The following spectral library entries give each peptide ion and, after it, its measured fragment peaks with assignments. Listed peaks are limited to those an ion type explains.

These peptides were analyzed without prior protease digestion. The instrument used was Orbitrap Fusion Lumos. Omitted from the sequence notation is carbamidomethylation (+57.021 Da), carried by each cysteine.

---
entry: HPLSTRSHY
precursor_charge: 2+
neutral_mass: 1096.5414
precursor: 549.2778
mzs: [110.071, 136.075, 183.148, 211.143, 235.118, 330.191, 381.205, 449.733, 663.321, 750.349, 779.413, 863.434, 916.466, 942.478, 960.485, 1097.541]
intensities: [20, 1, 4, 2, 14, 3, 1, 3, 1, 20, 9, 28, 11, 3, 100, 61]
assignment: ["Imm-H", "Imm-Y", "internal PL-28", "internal PL", "b2", "b3-18", "b7-18(2+)", "b8-18(2+)", "y5", "y6", "b7", "y7", "b8", "y8-18", "y8", "precursor"]
Confidence in the match: very high, 99%

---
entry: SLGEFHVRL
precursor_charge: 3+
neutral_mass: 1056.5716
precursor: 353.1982
mzs: [102.055, 110.071, 120.080, 159.076, 171.112, 173.128, 187.071, 201.123, 209.139, 237.134, 256.177, 257.139, 271.176, 285.133, 288.202, 384.203, 387.270, 393.236, 429.233, 471.197, 507.307, 524.328, 671.397, 782.430, 800.443, 857.459]
intensities: [4, 17, 32, 17, 2, 82, 10, 4, 2, 3, 2, 4, 2, 13, 12, 3, 35, 2, 10, 3, 4, 100, 61, 9, 2, 9]
assignment: ["Imm-E", "Imm-H", "Imm-F", "internal GE-28", "internal LG", "a2", "internal GE", "b2", "internal HV-28", "internal HV", "internal VR", "internal FH-28", "y2-17", "internal FH", "y2", "internal FHV", "y3", "internal HVR", "y7(2+)", "internal GEFH", "y4-17", "y4", "y5", "y6-18", "y6", "y7"]
Confidence in the match: very high, 99%

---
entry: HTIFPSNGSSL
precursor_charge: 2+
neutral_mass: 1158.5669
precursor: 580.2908
mzs: [110.071, 120.081, 132.102, 157.060, 175.071, 201.123, 215.139, 219.133, 239.113, 281.124, 299.134, 334.185, 345.175, 352.197, 443.187, 471.269, 481.253, 499.265, 596.317, 661.313, 665.340, 683.348, 779.383, 797.391, 836.402, 854.413, 913.449, 923.438, 941.449, 1010.465, 1028.473]
intensities: [31, 33, 29, 5, 7, 14, 5, 74, 37, 7, 7, 6, 5, 28, 6, 14, 16, 100, 8, 22, 20, 22, 26, 12, 21, 51, 8, 26, 33, 17, 10]
assignment: ["Imm-H", "Imm-F", "y1", "internal SS-18", "internal SS", "y2-18", "internal TI", "y2", "b2", "internal PSN-18", "internal PSN", "b3-18", "y4-18", "b3", "internal PSNGS", "a4", "b4-18", "b4", "b5", "y7", "b6-18", "b6", "b7-18", "b7", "b8-18", "b8", "a9", "b9-18", "b9", "b10-18", "b10"]
Confidence in the match: very high, 99%